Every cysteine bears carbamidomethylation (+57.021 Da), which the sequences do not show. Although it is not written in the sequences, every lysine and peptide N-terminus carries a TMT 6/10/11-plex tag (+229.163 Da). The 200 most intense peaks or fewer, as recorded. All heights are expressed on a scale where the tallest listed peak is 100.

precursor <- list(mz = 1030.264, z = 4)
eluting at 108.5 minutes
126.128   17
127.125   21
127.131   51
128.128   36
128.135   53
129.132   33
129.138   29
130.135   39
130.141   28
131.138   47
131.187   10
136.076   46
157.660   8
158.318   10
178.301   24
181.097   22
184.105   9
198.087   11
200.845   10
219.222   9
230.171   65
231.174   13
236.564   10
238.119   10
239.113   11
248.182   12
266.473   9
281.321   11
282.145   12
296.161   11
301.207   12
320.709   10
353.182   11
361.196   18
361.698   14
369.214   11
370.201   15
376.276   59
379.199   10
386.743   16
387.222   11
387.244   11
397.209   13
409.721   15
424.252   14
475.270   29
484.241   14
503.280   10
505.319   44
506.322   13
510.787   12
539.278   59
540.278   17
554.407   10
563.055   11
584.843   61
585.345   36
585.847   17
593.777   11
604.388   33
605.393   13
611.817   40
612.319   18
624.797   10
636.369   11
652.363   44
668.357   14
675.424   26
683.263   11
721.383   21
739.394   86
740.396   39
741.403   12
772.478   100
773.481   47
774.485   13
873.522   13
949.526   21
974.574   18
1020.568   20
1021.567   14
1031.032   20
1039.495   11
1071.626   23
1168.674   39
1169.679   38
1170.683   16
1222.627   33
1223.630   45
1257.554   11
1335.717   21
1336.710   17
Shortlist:
- GHDLSPLASDILTNTSGSM(ox)DEGDDYLPPTTPAVEK - 99%
Modified residues: oxidation on M19; Elemental formula: C171[13C]8H283N41[15N]2O65S; Calculated mass: 4117.0091 Da; Matched intensity: 83%; Cleavages seen: 17 of 34; Protein match: Microtubule-associated protein 2 (Map2, P20357); Protein positions: 722-756; Measured neutral mass: 4117.027 Da; Stretches of unproven order: G1-H2, P6-L7, S9-D10, L12-L26
What each peak is: 126.13 is reporter ion, 127.13 is reporter ion, 127.13 is reporter ion, 128.13 is reporter ion, 128.14 is reporter ion, 129.13 is reporter ion, 129.14 is reporter ion, 130.14 is reporter ion, 130.14 is reporter ion, 131.14 is reporter ion, 136.08 is immonium Y, 230.17 is cleaved tag, 231.17 is cleaved tag M+1, 296.16 is int(PPT), 361.20 is b5-H2O++, 361.70 is b5-H2O++ M+1, 369.21 is int(SPLA), 370.20 is b5++, 376.28 is y1, 386.74 is y5++, 387.24 is y5++ M+1, 397.21 is int(PPTT), 409.72 is b6-H2O++, 424.25 is b2, 475.27 is b7++, 484.24 is int(PLASD), 505.32 is y2, 506.32 is y2 M+1, 510.79 is b8++, 539.28 is b3, 540.28 is b3 M+1, 584.84 is y9++, 585.35 is y9++ M+1, 585.85 is y9++ M+2, 604.39 is y3, 605.39 is y3 M+1, 611.82 is b10++, 612.32 is b10++ M+1, 652.36 is b4, 668.36 is b11++, 675.42 is y4, 721.38 is b5-H2O, 739.39 is b5, 740.40 is b5 M+1, 741.40 is b5 M+2, 772.48 is y5, 773.48 is y5 M+1, 774.49 is y5 M+2, 873.52 is y6, 949.53 is b7, 974.57 is y7, 1020.57 is b8, 1021.57 is b8 M+1, 1071.63 is y8, 1168.67 is y9, 1169.68 is y9 M+1, 1170.68 is y9 M+2, 1222.63 is b10, 1223.63 is b10 M+1, 1335.72 is b11, 1336.71 is b11 M+1

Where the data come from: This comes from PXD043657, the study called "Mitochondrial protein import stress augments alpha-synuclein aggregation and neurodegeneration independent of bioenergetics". Origin (species): Mus musculus. Conditions of this sample: material: spinal cord, Triton X-100 insoluble fraction; extract: 0.5% Triton X-100 insoluble fraction. Digest: trypsin. The experiment used Orbitrap Fusion Lumos as its mass spectrometer.